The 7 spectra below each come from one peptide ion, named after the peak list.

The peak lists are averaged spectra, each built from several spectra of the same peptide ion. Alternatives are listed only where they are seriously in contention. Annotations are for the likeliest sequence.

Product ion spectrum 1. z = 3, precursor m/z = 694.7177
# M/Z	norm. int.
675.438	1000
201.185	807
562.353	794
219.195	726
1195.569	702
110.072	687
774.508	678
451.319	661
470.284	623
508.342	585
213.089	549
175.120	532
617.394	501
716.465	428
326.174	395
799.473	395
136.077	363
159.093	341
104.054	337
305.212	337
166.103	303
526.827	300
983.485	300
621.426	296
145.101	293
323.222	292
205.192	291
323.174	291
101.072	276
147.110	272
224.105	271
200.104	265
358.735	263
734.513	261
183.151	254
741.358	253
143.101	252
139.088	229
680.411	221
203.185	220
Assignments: y1 +R 175.120; y6 741.358; y8 +LE 983.485; y10 +PD 1195.569; b3 +[+304.2054]-SIG 562.353; b4 +L 675.438; b5 +V 774.508; int IPD 326.174; imm. Y 136.077; whole tag 305.212
Peptide call: [+304.2054]-SIGLVIPDLENTSYTR, probability 90%
Matched intensity: 32% | Cleavages seen: 7 of 15 | From protein: Catabolite repressor/activator (cra, P0ACP1) | Order not fixed by the main ion series: S1-G3, P7-D8, L9-E10, N11-T15

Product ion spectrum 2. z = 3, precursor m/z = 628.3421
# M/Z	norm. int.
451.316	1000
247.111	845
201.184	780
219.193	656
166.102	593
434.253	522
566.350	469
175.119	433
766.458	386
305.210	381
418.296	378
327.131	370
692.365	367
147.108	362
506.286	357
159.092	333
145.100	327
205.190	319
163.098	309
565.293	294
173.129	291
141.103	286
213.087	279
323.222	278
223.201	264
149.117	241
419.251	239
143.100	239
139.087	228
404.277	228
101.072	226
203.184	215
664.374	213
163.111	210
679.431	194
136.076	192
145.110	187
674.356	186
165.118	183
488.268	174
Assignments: y1 +K[+304.2054] 451.316; y2 +D 566.350; y3 +L 679.431; y4 +S 766.458; b1 +[+304.2054]-N 419.251; b2 +S 506.286; b3 +W 692.365; b2-H2O 488.268; b3-H2O 674.356; a3 664.374; int PDN 327.131; imm. W 159.092; whole tag 305.210
Peptide call: [+304.2054]-NSWPDNVSLDK[+304.2054], probability 99%
Matched intensity: 33% | Cleavages seen: 7 of 10 | From protein: Catalase-peroxidase (katG, P13029) | Order not fixed by the main ion series: P4-V7

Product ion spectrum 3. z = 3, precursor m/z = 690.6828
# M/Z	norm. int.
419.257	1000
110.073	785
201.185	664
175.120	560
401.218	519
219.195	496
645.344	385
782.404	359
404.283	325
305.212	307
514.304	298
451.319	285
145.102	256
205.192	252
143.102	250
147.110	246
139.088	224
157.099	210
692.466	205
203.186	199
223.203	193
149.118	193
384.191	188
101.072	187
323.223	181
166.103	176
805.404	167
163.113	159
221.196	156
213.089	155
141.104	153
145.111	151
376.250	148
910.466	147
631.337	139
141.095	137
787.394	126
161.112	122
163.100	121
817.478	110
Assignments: y1 +R 175.120; y3 +PE 401.218; y4 +L 514.304; y5 +M 645.344; y6 +H 782.404; y7 +Q 910.466; b1 +[+304.2054]-N 419.257; b3 +PD 631.337; b5 +SS 805.404; y3-NH3 384.191; b5-H2O 787.394; int PD 213.089; imm. Q 101.072; imm. H 110.073; whole tag 305.212
Peptide call: [+304.2054]-NPDSSLNQQHMLPER, probability 99%
Matched intensity: 49% | Cleavages seen: 9 of 14 | From protein: Uncharacterized protein YhhA (yhhA, P0ADX7) | Order not fixed by the main ion series: P2-D3, L6-Q8, P13-E14

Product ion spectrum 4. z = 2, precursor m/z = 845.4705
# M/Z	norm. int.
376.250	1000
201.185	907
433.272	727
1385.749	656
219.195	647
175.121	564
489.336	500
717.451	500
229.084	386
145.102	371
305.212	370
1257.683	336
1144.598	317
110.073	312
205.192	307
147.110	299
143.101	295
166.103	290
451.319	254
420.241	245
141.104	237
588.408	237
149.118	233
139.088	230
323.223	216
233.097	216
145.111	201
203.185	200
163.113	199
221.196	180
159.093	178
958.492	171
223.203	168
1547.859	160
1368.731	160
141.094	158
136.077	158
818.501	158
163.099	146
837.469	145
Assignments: y1 +R 175.121; y7 958.492; y9 +SV 1144.598; y10 +L 1257.683; b1 +[+304.2054]-Q 433.272; imm. W 159.093; whole tag 305.212
Peptide call: [+304.2054]-QLSVNQQNWLR, probability 90%
Matched intensity: 20% | Cleavages seen: 4 of 10 | From protein: Polyphosphate kinase (ppk, P0A7B1) | Order not fixed by the main ion series: S3-V4, N5-L10

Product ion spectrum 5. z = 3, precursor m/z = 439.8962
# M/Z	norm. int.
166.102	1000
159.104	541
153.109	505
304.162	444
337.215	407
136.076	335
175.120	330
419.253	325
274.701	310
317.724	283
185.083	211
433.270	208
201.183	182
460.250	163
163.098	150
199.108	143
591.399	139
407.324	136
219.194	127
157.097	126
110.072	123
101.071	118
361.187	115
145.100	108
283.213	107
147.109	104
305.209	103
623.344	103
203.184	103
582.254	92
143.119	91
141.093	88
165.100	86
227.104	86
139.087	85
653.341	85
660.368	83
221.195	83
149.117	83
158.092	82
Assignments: y1 +R 175.120; y2 +E 304.162; y4 +YN[+0.9840] 582.254; b1 +[+304.2054]-N 419.253; b3 +FG 623.344; y1-NH3 158.092; imm. Y 136.076; whole tag 305.209
Peptide call: [+304.2054]-NFGLYN[+0.9840]ER, probability 99%
Matched intensity: 23% | Cleavages seen: 5 of 7 | From protein: Aspartate aminotransferase (aspC, P00509) | Order not fixed by the main ion series: F2-G3, Y5-N6

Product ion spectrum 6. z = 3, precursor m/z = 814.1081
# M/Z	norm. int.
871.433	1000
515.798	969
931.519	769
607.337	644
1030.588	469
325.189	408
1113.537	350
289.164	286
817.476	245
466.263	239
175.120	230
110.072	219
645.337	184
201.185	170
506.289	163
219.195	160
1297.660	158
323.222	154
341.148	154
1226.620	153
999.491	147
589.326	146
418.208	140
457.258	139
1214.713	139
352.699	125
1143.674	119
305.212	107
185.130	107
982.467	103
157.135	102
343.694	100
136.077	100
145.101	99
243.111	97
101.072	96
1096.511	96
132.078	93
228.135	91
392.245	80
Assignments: y1 +R 175.120; y2 +N 289.164; y3 +E 418.208; y5 +NI 645.337; y7 +PE 871.433; y8 +Q 999.491; y9 +N 1113.537; y10 +L 1226.620; y11 +A 1297.660; b1 +[+304.2054]-S 392.245; b2 +N 506.289; b3 +T 607.337; b5 +PL 817.476; b6 +N 931.519; b7 +V 1030.588; b8 +L 1143.674; b9 +A 1214.713; y8-NH3 982.467; y9-NH3 1096.511; b3-H2O 589.326; int LA-CO 157.135; int LA 185.130; int LN 228.135; int NQ 243.111; int PLN 325.189; int PEN 341.148; imm. Q 101.072; whole tag 305.212
Peptide call: [+304.2054]-SNTPLNVLALNQPENIENR, probability 99%
Matched intensity: 73% | Cleavages seen: 15 of 18 | From protein: Penicillin-binding protein activator LpoA (lpoA, P45464) | Order not fixed by the main ion series: P4-L5, P13-E14, N15-I16

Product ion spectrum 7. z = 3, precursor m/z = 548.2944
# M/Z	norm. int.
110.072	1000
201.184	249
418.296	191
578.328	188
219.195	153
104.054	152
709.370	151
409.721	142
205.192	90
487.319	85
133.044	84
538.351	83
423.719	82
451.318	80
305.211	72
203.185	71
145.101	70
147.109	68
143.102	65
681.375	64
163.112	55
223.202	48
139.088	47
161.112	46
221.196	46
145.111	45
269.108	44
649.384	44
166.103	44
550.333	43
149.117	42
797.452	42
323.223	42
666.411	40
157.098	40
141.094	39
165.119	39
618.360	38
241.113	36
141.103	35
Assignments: y1 +K[+304.2054] 451.318; y2 +S 538.351; y3 +Q 666.411; y4 +M 797.452; b1 +[+304.2054]-L 418.296; b2 +C[+57.0215] 578.328; b3 +M 709.370; b4^2 +H 423.719; y3-NH3 649.384; a2 550.333; a3 681.375; int MH-CO 241.113; int MH 269.108; imm. M 104.054; imm. H 110.072; imm. C(cam) 133.044; whole tag 305.211
Peptide call: [+304.2054]-LC[+57.0215]MHMQSK[+304.2054], probability 99%
Matched intensity: 60% | Cleavages seen: 7 of 7 | From protein: Transcriptional repressor MprA (mprA, P0ACR9) | Order not fixed by the main ion series: none

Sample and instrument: Sample species: Escherichia coli. Peptides were fragmented with HCD.